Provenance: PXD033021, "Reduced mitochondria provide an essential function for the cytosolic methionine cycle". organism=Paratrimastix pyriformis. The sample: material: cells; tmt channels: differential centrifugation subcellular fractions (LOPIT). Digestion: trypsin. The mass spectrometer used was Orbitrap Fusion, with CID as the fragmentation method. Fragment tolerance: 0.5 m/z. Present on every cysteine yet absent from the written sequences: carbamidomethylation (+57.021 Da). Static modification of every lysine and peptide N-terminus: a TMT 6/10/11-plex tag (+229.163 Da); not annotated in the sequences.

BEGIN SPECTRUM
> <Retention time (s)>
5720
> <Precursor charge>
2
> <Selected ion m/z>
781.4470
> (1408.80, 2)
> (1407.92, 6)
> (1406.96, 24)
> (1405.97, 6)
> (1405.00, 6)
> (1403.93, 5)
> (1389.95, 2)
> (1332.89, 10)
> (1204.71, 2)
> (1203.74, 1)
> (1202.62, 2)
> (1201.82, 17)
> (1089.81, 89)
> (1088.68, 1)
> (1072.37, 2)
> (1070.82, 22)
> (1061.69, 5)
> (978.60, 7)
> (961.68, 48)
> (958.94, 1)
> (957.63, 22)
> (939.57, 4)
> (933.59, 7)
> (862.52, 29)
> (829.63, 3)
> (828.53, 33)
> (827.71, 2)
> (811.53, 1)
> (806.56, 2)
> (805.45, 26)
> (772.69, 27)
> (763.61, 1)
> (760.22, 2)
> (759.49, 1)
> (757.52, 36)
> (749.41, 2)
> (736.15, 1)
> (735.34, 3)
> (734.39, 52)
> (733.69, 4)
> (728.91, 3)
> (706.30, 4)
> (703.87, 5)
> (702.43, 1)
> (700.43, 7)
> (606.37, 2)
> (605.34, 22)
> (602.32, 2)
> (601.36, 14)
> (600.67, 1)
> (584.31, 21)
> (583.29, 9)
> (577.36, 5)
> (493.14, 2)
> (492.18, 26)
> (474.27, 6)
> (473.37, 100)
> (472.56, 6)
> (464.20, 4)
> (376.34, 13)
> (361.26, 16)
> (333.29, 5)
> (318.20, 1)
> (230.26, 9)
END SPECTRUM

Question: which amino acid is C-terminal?
Lysine (K).

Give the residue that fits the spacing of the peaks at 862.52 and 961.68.
The gap is 99.16, which matches valine (V), residue mass 99.07.

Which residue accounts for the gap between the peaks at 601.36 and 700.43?
Measured gap 99.07 versus residue mass 99.07: a match to valine (V).

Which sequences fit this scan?
#1 MMLEAGVQPK [99%]

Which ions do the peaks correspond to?
a(1)	333.29
b(1)	361.26
y(1)	376.34
a(2)	464.20
y(2)	473.37
b(2)	492.18
b(2)+i	493.14
a(3)	577.36
y(3)-18	583.29
y(3)-17	584.31
y(3)	601.36
y(3)+i	602.32
b(3)	605.34
b(3)+i	606.37
y(4)	700.43
a(4)	706.30
b(4)	734.39
b(4)+i	735.34
y(5)	757.52
prec-18^2	772.69
b(5)	805.45
b(5)+i	806.56
y(6)	828.53
y(6)+i	829.63
b(6)	862.52
a(7)	933.59
y(7)-18	939.57
y(7)	957.63
b(7)	961.68
a(8)	1061.69
y(8)	1070.82
y(9)	1201.82
y(9)+i	1202.62

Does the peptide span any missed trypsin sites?
There are none.